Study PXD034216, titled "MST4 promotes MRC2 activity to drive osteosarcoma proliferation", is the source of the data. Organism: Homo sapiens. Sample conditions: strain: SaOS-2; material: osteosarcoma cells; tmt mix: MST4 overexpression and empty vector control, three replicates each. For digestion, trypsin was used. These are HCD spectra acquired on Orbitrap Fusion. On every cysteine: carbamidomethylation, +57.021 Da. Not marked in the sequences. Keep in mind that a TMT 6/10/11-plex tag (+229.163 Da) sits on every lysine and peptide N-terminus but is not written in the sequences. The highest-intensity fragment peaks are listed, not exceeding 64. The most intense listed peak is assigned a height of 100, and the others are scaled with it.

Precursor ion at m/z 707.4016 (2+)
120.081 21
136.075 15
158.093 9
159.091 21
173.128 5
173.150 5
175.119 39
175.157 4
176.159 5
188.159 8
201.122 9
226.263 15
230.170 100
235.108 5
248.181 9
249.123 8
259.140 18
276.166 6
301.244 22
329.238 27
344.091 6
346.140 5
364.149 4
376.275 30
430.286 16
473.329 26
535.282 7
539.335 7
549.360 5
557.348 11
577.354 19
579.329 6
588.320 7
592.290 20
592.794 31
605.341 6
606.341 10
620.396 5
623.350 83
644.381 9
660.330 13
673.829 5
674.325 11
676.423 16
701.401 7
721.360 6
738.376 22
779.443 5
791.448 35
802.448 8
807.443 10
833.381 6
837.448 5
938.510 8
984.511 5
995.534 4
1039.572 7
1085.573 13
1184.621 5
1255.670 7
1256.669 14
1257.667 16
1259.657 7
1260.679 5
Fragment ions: 230.170 [cleaved tag], 623.350 [y5], 175.119 [y1], 791.448 [b5], 329.238 [b1], 301.244 [a1], 738.376 [y6], 120.081 [immonium F], 577.354 [b3], 259.140 [y2-NH3], 676.423 [b4], 430.286 [b2], 158.093 [y1-NH3], 201.122 [internal TV], 938.510 [b6], 249.123 [internal TF], 1039.572 [b7], 276.166 [y2], 605.341 [y5-H2O], 837.448 [y7], 346.140 [internal N[Deamidated]FT-H2O], 173.128 [internal TV-CO], 984.511 [y8], 549.360 [a3], 364.149 [internal N[Deamidated]FT]
Suggested sequence: VTFVN[Deamidated]FTVTR
Confidence: confident
Mods: deamidation on N5
Elemental formula: C63[13C]4H105N14[15N]O18
Theoretical neutral mass: 1412.7867 Da
Precursor error: +1.4 ppm
Source protein: Cytoplasmic dynein 1 heavy chain 1 (DYNC1H1, Q14204)
Neutral mass: 1412.789 Da
Stretches of unproven order: none